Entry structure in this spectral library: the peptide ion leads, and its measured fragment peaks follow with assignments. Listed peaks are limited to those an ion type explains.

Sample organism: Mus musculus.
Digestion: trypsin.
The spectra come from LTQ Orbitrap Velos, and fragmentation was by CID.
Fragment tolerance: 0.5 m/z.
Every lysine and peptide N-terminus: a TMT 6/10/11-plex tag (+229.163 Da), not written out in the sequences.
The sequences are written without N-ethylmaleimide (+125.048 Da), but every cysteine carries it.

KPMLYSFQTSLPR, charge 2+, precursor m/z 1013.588
• 559.28:12 <a1>
• 587.43:38 <b1>
• 588.42:6 <b1 isotope>
• 727.54:8 <b8++>
• 778.07:4 <b9++>
• 812.57:16 <b10-H2O++>
• 868.98:8 <b11-H2O++>
• 1004.59:7 <precursor-H2O++>
• 1091.68:4 <b5>
• 1098.48:6 <y9>
• 1211.61:5 <y10>
• 1342.63:4 <y11>
• 1439.63:100 <y12>
• 1440.66:40 <y12 isotope>
• 1754.84:4 <b11>
Match confidence: firm